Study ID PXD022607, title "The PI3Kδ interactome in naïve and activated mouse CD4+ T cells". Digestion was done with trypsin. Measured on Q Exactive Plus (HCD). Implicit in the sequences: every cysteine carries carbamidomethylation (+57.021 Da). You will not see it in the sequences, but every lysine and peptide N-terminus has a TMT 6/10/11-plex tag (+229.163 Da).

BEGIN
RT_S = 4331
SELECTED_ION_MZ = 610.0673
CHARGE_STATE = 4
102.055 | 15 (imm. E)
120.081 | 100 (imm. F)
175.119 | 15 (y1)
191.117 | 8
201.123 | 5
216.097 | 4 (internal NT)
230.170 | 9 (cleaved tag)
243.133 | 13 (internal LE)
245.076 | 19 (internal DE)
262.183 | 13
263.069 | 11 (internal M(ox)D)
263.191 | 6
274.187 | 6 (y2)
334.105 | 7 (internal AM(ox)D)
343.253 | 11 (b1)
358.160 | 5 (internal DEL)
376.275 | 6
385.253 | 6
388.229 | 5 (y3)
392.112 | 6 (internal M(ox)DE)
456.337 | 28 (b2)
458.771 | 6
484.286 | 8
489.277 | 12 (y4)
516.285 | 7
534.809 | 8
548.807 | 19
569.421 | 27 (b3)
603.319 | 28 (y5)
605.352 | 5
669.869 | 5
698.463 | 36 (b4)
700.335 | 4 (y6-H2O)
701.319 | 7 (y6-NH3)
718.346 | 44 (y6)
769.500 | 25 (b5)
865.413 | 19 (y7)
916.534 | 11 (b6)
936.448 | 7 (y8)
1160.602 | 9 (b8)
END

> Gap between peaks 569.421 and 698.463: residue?
It works out to 129.042, which fits glutamate (E) (residue mass 129.043).

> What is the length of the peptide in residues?
The peptide has 19 residues.

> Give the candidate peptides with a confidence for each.
LLLEAM(ox)DELEVAFN(deam)NTNVR
Reliability: 98%
Competing matches: -

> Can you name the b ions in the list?
b1, b2, b3, b4, b5, b6 and b8.

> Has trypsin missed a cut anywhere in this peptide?
Count: 0.